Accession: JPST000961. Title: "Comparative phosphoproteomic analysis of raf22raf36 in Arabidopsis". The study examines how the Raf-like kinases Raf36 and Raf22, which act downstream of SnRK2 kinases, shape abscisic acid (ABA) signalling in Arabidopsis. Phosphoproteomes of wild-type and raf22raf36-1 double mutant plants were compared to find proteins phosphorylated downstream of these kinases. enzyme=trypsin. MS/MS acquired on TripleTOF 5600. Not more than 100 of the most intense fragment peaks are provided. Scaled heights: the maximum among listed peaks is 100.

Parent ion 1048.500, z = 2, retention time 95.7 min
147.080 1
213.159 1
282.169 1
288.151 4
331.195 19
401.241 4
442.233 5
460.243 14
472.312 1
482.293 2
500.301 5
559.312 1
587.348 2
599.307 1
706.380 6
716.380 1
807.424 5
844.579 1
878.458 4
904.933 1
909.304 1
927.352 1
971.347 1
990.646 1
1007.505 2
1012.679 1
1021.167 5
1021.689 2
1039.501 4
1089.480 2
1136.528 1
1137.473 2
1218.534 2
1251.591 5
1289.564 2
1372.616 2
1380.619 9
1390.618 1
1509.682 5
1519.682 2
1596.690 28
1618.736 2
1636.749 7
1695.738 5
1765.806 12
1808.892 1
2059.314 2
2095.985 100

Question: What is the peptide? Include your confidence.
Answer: TSVLVSEEDEEATFVEPSK
Reliability: almost certain, 99%

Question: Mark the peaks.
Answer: 2095.985 (prec); 1596.690 (y(14)); 331.195 (y(3)); 460.243 (y(4)); 1765.806 (b(16)); 1380.619 (y(12)); 1636.749 (b(15)); 706.380 (y(6)); 1251.591 (y(11)); 500.301 (b(5)); 1695.738 (y(15)); 1509.682 (y(13)); 442.233 (y(4)-H2O); 807.424 (y(7)); 878.458 (y(8)); 288.151 (b(3)); 401.241 (b(4)); 1039.501 (prec-H2O^2); 1372.616 (b(13)-H2O); 1218.534 (b(11)); 1007.505 (y(9)); 1289.564 (b(12)); 587.348 (b(6)); 1089.480 (b(10)); 1519.682 (b(14)-H2O); 1618.736 (b(15)-H2O); 482.293 (b(5)-H2O); 1136.528 (y(10)); 1390.618 (b(13)); 559.312 (y(5)); 716.380 (b(7)); 213.159 (internal VL); 472.312 (a(5)); 904.933 (y(16)^2)

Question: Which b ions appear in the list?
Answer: b3, b4, b5, b6, b7, b10, b11, b12, b13, b15 and b16.

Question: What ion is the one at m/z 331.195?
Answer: The m/z 331.195 peak is y(3), meaning the last 3 residues (PSK), charge 1+.